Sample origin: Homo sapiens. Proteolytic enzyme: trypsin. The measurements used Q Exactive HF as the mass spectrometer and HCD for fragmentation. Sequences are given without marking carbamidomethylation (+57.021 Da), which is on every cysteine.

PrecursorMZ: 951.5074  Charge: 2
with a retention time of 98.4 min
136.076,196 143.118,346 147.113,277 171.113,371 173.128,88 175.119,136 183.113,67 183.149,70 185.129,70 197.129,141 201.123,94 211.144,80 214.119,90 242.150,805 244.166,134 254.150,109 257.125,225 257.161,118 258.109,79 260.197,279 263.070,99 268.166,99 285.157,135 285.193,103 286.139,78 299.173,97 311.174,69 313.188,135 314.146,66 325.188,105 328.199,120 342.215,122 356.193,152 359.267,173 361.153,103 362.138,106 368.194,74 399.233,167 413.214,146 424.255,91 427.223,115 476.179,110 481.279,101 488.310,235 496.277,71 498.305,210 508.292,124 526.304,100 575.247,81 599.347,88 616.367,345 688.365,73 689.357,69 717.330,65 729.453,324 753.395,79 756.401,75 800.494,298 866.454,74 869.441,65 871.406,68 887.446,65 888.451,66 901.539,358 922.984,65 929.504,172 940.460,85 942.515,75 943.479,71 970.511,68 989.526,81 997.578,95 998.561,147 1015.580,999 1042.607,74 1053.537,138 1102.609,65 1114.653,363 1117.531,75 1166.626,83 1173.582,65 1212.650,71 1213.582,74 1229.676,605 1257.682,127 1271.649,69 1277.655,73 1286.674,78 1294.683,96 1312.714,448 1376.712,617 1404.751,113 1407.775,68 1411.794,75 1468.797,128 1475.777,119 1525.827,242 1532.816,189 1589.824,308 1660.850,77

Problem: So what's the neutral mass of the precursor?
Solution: 1901.000 Da = 2 × (m/z − 1.00728).

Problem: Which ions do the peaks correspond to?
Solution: 147.113 is y1, 260.197 is y2, 359.267 is y3, 488.310 is y4, 616.367 is y5, 729.453 is y6, 800.494 is y7, 901.539 is y8, 1015.580 is y9, 508.292 is y9(2+), 1114.653 is y10, 1229.676 is y11, 1376.712 is y12, 1475.777 is y13, 1532.816 is y14, 1589.824 is y15, 1660.850 is y16, 866.454 is y17(2+), 922.984 is y18(2+), 171.113 is b2, 242.150 is b3, 313.188 is b4, 526.304 is b7, 599.347 is y5-NH3, 997.578 is y9-H2O, 998.561 is y9-NH3, 1212.650 is y11-NH3, 1312.714 is y12-CH4SO, 1468.797 is y14-CH4SO, 1525.827 is y15-CH4SO, 143.118 is a2, 285.193 is a4, 498.305 is a7, 185.129 is internal IA, 214.119 is internal VN, 257.125 is internal AAGG, 258.109 is internal QE, 263.070 is internal M[+15.9949]D, 285.157 is internal AGGV, 361.153 is internal GGVM[+15.9949], 362.138 is internal VM[+15.9949]D, 476.179 is internal M[+15.9949]DVN

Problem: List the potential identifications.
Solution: GIAAGGVM[+15.9949]DVNTALQEVLK (confidence 0.99)

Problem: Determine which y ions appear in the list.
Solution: y1, y2, y3, y4, y5, y6, y7, y8, y9, y10, y11, y12, y13, y14, y15, y16, y17 and y18.

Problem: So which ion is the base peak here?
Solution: The peak at m/z 1015.580 comes from y9, that is, the last 9 residues (NTALQEVLK), charge 1+.

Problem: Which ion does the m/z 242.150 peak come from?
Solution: The peak at m/z 242.150 belongs to b3, i.e. the first 3 residues (GIA), charge 1+.